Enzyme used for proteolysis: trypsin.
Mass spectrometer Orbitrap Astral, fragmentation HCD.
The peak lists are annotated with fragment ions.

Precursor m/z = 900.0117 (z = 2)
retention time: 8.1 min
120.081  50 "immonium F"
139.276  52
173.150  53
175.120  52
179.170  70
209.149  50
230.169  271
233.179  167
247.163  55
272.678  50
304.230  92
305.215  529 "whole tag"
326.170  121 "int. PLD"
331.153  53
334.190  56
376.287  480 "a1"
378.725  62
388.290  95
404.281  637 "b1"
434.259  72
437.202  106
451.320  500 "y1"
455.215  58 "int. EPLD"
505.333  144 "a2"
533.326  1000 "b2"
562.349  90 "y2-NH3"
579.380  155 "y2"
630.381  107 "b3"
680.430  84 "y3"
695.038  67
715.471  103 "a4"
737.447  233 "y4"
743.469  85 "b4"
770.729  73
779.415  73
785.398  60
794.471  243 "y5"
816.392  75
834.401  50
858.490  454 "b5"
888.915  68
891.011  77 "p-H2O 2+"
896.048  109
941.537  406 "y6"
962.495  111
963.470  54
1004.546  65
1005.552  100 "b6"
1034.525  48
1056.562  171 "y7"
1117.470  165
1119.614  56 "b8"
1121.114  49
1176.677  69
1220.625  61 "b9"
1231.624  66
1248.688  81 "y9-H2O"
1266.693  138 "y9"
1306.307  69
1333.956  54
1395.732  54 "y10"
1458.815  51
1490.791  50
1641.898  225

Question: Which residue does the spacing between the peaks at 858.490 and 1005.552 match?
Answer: Observed 147.062, residue mass 147.068, matched to phenylalanine (F).

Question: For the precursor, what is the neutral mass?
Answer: Applying (m/z − 1.00728) × 2 yields 1798.009 Da.

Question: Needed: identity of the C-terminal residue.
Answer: Lysine, symbol K.

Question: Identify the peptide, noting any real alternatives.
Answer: [+304.2071]-VEPLDFGGTQK[+304.2071]
P(correct): 99%

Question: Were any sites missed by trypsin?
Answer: It has none.

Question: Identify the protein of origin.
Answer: Beta-hexosaminidase subunit beta (HEXB, P07686), residues 466 to 476.

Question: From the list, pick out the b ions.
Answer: b1, b2, b3, b4, b5, b6, b8 and b9.